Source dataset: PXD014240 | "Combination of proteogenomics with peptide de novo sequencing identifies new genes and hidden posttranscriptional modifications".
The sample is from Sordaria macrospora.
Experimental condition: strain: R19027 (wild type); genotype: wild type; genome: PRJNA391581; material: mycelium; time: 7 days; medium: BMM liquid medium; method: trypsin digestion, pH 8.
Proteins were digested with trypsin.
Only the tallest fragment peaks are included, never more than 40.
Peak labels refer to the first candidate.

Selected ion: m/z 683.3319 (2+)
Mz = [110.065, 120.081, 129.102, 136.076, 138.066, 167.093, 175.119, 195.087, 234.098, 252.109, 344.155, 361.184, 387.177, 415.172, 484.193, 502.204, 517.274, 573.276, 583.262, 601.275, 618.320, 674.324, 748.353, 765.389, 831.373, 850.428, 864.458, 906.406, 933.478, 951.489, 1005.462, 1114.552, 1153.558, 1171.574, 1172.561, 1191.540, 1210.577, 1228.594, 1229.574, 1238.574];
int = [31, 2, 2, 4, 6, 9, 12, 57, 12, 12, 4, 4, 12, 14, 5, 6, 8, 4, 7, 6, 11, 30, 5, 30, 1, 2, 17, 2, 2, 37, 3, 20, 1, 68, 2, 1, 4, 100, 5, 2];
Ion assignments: y(1) +R = 175.119, y(3) +GE = 361.184, y(5) +GV = 517.274, y(6) +T = 618.320, y(7) +F = 765.389, y(8) +V = 864.458, y(9) +S = 951.489, y(10) +Y = 1114.552, y(11) +G = 1171.574, y(12) +G = 1228.594, b(2) +HG = 195.087, b(3) +G = 252.109, b(4) +Y = 415.172, b(5) +S = 502.204, b(6) +V = 601.275, b(9) +FTG = 906.406, b(12) +VGE = 1191.540, y(3)-NH3 = 344.155, y(9)-H2O = 933.478, y(11)-H2O = 1153.558, y(12)-H2O = 1210.577, b(3)-H2O = 234.098, b(5)-H2O = 484.193, b(6)-H2O = 583.262, b(8)-H2O = 831.373, a(2) = 167.093, a(4) = 387.177, a(6) = 573.276, p-H2O++ = 674.324, imm. F = 120.081, imm. Y = 136.076
Sequence: HGGYSVFTGVGER, probability 99%
Modified residues: none
Molecular formula: C60H88N18O19
Theoretical neutral mass: 1364.6473 Da
From protein: ATP synthase subunit beta (SMACR_04164, A0A8S8ZKG8)
Taxon: Sordaria macrospora
Order not fixed by the main ion series: G11-E12